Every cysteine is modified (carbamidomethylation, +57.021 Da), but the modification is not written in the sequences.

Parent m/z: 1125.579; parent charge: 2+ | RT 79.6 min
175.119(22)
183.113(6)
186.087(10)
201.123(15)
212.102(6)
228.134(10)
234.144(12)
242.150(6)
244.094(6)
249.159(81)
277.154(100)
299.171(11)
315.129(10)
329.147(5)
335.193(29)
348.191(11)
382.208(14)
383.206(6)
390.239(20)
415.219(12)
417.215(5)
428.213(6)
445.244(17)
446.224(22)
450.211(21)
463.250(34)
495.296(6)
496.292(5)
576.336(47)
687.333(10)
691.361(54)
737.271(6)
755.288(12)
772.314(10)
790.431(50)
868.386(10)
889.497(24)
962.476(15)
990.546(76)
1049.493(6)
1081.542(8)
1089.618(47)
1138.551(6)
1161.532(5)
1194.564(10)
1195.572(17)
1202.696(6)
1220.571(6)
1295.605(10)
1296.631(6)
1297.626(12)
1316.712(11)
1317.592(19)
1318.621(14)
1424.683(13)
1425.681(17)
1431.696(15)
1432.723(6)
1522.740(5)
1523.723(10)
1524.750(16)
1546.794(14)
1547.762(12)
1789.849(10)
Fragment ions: no assignments
First choice: unidentified
Precursor neutral mass: 2249.143 Da

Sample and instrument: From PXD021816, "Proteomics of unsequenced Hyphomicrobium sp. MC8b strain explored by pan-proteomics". Sample organism: Hyphomicrobium sp. MC8b. The sample: strain: MC8b; material: cells; medium: mineral minimal medium; time: exponential phase; genome: PRJEB40967. Proteins were digested with trypsin. Acquired on Q Exactive HF.